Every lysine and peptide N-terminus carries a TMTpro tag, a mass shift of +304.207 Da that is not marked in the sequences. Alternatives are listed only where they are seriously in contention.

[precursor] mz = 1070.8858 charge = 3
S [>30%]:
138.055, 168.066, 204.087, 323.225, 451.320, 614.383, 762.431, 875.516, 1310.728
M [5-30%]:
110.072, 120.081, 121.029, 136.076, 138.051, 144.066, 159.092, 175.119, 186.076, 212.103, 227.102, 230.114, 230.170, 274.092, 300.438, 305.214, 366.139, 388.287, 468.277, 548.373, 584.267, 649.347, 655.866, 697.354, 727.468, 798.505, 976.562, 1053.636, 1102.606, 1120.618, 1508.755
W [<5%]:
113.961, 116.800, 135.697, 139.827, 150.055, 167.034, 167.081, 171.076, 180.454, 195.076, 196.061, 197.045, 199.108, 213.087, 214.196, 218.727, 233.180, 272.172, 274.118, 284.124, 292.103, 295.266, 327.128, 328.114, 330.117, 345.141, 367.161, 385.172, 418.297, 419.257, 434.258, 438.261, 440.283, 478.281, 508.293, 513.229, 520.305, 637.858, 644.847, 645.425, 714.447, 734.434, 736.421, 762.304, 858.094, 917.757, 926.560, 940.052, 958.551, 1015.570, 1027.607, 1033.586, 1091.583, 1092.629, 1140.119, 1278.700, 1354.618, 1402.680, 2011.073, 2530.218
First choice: NTEILTGSWSDQTYPEGTQAIYK
Confidence: very high, 99%
Next best: none close
Mods: only the fixed ones
Explained intensity: 49%
Backbone bonds with an ion: 16 of 22
Species: Homo sapiens
Stretches of unproven order: W9-D11, Q12-Y14, P15-G17
Interpreted peaks: 451.320 (y1), 614.383 (y2), 762.431 (b4), 875.516 (b5), 1310.728 (y9), 649.347 (b3), 159.092 (imm. W), 1120.618 (b8), 305.214 (whole tag), 727.468 (y3), 1102.606 (b8-H2O), 976.562 (b6), 227.102 (int(PE)), 798.505 (y4), 1508.755 (b11), 584.267 (int(PEGTQA)), 136.076 (imm. Y), 212.103 (int(QT-H2O)), 655.866 (y9 2+), 230.114 (int(QT)), 520.305 (b2), 385.172 (int(PEGT)), 1033.586 (b7), 958.551 (b6-H2O), 284.124 (int(PEG)), 513.229 (int(PEGTQ)), 926.560 (y5), 199.108 (int(PE-CO)), 734.434 (a4), 1027.607 (y6), 1015.570 (b7-H2O), 1092.629 (a8), 274.118 (int(SW)), 345.141 (int(DQT)), 419.257 (b1), 327.128 (int(DQT-H2O))

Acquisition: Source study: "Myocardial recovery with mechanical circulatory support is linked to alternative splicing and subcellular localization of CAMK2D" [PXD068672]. The sample is from Homo sapiens. Sample details: material: left ventricular myocardium. Proteins were cut into peptides with trypsin. Analysis was carried out on Q Exactive HF-X. Fragment peaks have been charge-reduced to 1+ wherever their charge could be determined.